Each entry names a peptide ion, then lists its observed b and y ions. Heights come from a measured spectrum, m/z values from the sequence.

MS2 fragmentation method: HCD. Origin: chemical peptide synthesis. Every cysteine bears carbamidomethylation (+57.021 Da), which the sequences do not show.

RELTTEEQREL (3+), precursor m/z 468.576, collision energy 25
132.102=22 "y1"
337.677=7 "y5^2"
399.235=20 "b3"
402.198=7 "y6^2"
417.246=24 "y3"
452.722=6 "y7^2"
500.283=50 "b4"
545.304=65 "y4"
601.330=50 "b5"
636.813=30 "b10^2"
674.347=100 "y5"
730.373=41 "b6"
803.389=35 "y6"
904.437=9 "y7"

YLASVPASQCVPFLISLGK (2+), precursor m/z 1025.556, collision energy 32
147.113=5 "y1"
204.134=17 "y2"
277.155=73 "b2"
317.218=7 "y3"
348.192=27 "b3"
404.250=36 "y4"
435.224=20 "b4"
517.334=13 "y5"
534.292=7 "b5"
630.419=7 "y6"
758.913=41 "y14^2"
874.540=100 "y8"
973.608=13 "y9"
1133.639=16 "y10"
1261.697=6 "y11"
1348.729=13 "y12"
1419.766=4 "y13"
1516.819=98 "y14"
1615.888=3 "y15"

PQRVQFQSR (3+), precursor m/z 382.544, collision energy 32
175.119=17 "y1"
191.614=6 "b3^2"
226.119=3 "b2"
241.148=2 "b4^2"
262.151=13 "y2"
305.177=6 "b5^2"
378.711=1 "b6^2"
382.220=6 "b3"
390.210=17 "y3"
460.757=19 "y7^2"
481.288=4 "b4"
524.786=100 "y8^2"
537.278=21 "y4"
609.347=5 "b5"
665.337=9 "y5"
764.405=10 "y6"

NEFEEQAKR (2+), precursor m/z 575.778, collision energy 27
175.119=18 "y1"
244.093=65 "b2"
303.214=7 "y2"
374.251=7 "y3"
380.701=3 "y6^2"
391.161=28 "b3"
454.235=68 "y7^2"
502.310=16 "y4"
518.757=31 "y8^2"
520.204=9 "b4"
631.352=34 "y5"
649.246=4 "b5"
760.395=58 "y6"
777.305=2 "b6"
848.342=3 "b7"
907.463=100 "y7"
1036.506=2 "y8"

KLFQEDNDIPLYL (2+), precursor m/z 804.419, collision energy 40
132.102=6 "y1"
242.186=7 "b2"
295.165=100 "y2"
389.255=11 "b3"
408.249=3 "y3"
495.730=7 "b8^2"
505.302=16 "y4"
517.313=6 "b4"
646.356=8 "b5"
761.383=10 "b6"
875.426=7 "b7"
990.453=75 "b8"
1103.537=25 "b9"
1200.589=4 "b10"
1313.674=2 "b11"

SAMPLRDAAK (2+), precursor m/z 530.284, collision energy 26
147.113=27 "y1"
159.076=17 "b2"
218.150=6 "y2"
289.187=22 "y3"
290.117=7 "b3"
385.730=54 "y7^2"
404.214=1 "y4"
451.250=62 "y8^2"
457.232=1 "b9^2"
486.768=8 "y9^2"
656.355=3 "b6"
673.399=3 "y6"
770.452=100 "y7"
842.419=12 "b8"
901.492=12 "y8"
913.456=34 "b9"

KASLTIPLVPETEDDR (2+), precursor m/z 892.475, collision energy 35
175.119=16 "y1"
200.139=4 "b2"
287.171=5 "b3"
290.146=20 "y2"
400.255=5 "b4"
405.173=3 "y3"
501.303=9 "b5"
614.387=13 "b6"
635.263=7 "y5"
824.524=1 "b8"
861.358=25 "y7"
923.592=2 "b9"
960.427=5 "y8"
1073.511=3 "y9"
1170.564=100 "y10"
1283.648=7 "y11"
1384.695=7 "y12"

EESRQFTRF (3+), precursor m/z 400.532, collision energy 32
166.086=39 "y1"
322.187=20 "y2"
423.235=100 "y3"
427.735=26 "y6^2"
471.251=94 "y7^2"
535.773=26 "y8^2"
570.303=44 "y4"
698.362=19 "y5"

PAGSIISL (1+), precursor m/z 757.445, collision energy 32
169.097=17 "b2"
219.134=3 "y2"
226.119=54 "b3"
313.151=100 "b4"
426.235=89 "b5"
539.319=33 "b6"
626.351=34 "b7"

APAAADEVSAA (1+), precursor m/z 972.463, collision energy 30
169.097=30 "b2"
240.134=72 "b3"
311.171=100 "b4"
382.208=39 "b5"
497.235=56 "b6"
626.278=96 "b7"
725.346=54 "b8"
812.378=14 "b9"
883.416=15 "b10"

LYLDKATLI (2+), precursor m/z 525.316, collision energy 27
132.102=22 "y1"
245.186=7 "y2"
277.155=48 "b2"
387.242=1 "y7^2"
390.239=2 "b3"
403.226=2 "b7^2"
459.768=1 "b8^2"
468.774=3 "y8^2"
505.266=2 "b4"
545.366=6 "y5"
633.361=1 "b5"
660.393=28 "y6"
704.398=4 "b6"
773.477=100 "y7"
805.445=25 "b7"
918.529=18 "b8"
936.540=23 "y8"

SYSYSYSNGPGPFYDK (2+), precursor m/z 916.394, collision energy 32
147.113=16 "y1"
251.103=100 "b2"
262.140=28 "y2"
338.135=58 "b3"
425.203=28 "y3"
501.198=5 "b4"
572.271=5 "y4"
588.230=6 "b5"
669.324=37 "y5"
726.346=14 "y6"
823.398=55 "y7"
880.420=70 "y8"
994.463=26 "y9"
1081.495=55 "y10"
1244.558=30 "y11"
1331.590=38 "y12"
1494.654=8 "y13"
1581.686=9 "y14"

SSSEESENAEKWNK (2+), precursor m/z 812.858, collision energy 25
261.156=50 "y2"
447.235=50 "y3"
575.330=50 "y4"
704.373=25 "y5"
725.826=100 "y12^2"
769.342=25 "y13^2"
889.453=50 "y7"
1105.527=75 "y9"
1234.570=25 "y10"
1364.560=25 "b12"

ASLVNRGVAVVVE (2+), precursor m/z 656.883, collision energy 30
148.060=32 "y1"
159.076=1 "b2"
247.129=80 "y2"
272.160=2 "b3"
346.197=9 "y3"
371.229=2 "b4"
399.235=8 "b8^2"
434.754=38 "b9^2"
445.266=1 "y4"
484.288=36 "b10^2"
533.822=7 "b11^2"
641.373=4 "b6"
672.393=3 "y7"
698.394=1 "b7"
797.463=19 "b8"
868.500=53 "b9"
942.537=6 "y9"
967.568=100 "b10"
1041.605=2 "y10"
1066.637=88 "b11"
1165.705=7 "b12"